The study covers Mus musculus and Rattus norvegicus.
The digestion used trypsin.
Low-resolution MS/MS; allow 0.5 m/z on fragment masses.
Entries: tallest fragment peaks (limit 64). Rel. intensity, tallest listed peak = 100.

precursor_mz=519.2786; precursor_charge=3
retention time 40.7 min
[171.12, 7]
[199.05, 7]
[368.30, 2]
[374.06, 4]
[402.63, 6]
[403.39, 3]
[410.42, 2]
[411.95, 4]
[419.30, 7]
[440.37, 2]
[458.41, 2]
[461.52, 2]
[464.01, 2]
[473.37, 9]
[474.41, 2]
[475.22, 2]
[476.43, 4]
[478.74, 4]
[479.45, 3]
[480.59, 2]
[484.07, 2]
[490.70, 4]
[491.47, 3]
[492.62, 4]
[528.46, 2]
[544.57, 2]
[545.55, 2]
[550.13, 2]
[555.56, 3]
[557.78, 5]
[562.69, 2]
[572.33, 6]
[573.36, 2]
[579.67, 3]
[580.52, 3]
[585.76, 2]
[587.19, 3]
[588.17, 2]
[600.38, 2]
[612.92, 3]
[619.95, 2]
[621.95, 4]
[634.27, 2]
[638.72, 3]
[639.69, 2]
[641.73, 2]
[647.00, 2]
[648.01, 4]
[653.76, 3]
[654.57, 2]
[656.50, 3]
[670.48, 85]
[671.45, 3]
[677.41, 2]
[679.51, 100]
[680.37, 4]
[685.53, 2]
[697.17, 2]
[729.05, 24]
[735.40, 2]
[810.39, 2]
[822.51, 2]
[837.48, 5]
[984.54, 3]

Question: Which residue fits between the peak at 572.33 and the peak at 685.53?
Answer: Between the peaks lies a gap of 113.20, matching leucine or isoleucine (L/I), for which the residue mass is 113.08.

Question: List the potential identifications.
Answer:
1) VVS[Formyl]QYHELVVQAR: fairly confident

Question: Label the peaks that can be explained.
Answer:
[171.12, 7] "a2"
[199.05, 7] "b2"
[368.30, 2] "unknown"
[374.06, 4] "y3"
[402.63, 6] "unknown"
[403.39, 3] "unknown"
[410.42, 2] "unknown"
[411.95, 4] "unknown"
[419.30, 7] "unknown"
[440.37, 2] "unknown"
[458.41, 2] "unknown"
[461.52, 2] "unknown"
[464.01, 2] "unknown"
[473.37, 9] "y4"
[474.41, 2] "y4 iso1"
[475.22, 2] "unknown"
[476.43, 4] "y8²⁺"
[478.74, 4] "unknown"
[479.45, 3] "unknown"
[480.59, 2] "unknown"
[484.07, 2] "unknown"
[490.70, 4] "unknown"
[491.47, 3] "unknown"
[492.62, 4] "unknown"
[528.46, 2] "unknown"
[544.57, 2] "unknown"
[545.55, 2] "unknown"
[550.13, 2] "unknown"
[555.56, 3] "unknown"
[557.78, 5] "y9²⁺"
[562.69, 2] "unknown"
[572.33, 6] "y5"
[573.36, 2] "y5 iso1"
[579.67, 3] "unknown"
[580.52, 3] "unknown"
[585.76, 2] "unknown"
[587.19, 3] "b5-H2O"
[588.17, 2] "unknown"
[600.38, 2] "unknown"
[612.92, 3] "unknown"
[619.95, 2] "unknown"
[621.95, 4] "y10²⁺"
[634.27, 2] "unknown"
[638.72, 3] "unknown"
[639.69, 2] "unknown"
[641.73, 2] "unknown"
[647.00, 2] "unknown"
[648.01, 4] "unknown"
[653.76, 3] "unknown"
[654.57, 2] "unknown"
[656.50, 3] "unknown"
[670.48, 85] "y11-H2O²⁺"
[671.45, 3] "unknown"
[677.41, 2] "unknown"
[679.51, 100] "y11²⁺"
[680.37, 4] "unknown"
[685.53, 2] "y6"
[697.17, 2] "unknown"
[729.05, 24] "y12²⁺"
[735.40, 2] "unknown"
[810.39, 2] "unknown"
[822.51, 2] "unknown"
[837.48, 5] "unknown"
[984.54, 3] "b8"

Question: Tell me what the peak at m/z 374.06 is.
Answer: Assignment for m/z 374.06: y3, i.e. the last 3 residues (QAR), charge 1+.

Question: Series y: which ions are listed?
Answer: y3, y4, y5, y6, y8, y9, y10, y11 and y12.